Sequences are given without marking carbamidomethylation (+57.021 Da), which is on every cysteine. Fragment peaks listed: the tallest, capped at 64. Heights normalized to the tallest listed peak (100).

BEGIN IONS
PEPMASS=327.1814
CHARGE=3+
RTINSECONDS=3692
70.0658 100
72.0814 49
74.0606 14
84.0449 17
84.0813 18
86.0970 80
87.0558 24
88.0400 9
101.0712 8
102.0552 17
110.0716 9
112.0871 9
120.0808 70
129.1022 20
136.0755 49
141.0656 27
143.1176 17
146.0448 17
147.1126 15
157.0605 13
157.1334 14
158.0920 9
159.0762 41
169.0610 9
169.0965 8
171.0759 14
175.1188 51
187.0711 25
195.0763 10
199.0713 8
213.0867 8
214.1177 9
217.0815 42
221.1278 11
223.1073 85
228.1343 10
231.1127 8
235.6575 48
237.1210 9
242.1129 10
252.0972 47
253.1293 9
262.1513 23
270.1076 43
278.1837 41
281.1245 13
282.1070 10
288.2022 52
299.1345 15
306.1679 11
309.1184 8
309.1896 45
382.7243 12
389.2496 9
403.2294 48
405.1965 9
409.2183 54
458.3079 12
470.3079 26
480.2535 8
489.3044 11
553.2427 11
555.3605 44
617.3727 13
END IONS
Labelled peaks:
175.1188  y1 +R
617.3727  y5
309.1896  y5++
382.7243  y6++ +F
158.0920  y1-NH3
199.0713  b2-NH3
87.0558  a1
74.0606  Imm-T
84.0813  Imm-K-NH3
86.0970  Imm-L/I
112.0871  Imm-R-NH3
120.0808  Imm-F
Peptide candidates:
1. NTFSNLKR (0.90)
Modified residues: none
Molecular formula: C42H70N14O13
Calculated monoisotopic mass: 978.5247 Da
Bond coverage: 3 of 7

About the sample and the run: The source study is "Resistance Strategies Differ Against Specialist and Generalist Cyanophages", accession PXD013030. Sample conditions: organism: Synechococcus; treatment: cyanophage infection. Digestion: trypsin. The fragmentation method was HCD, and the measurements were made on Q Exactive.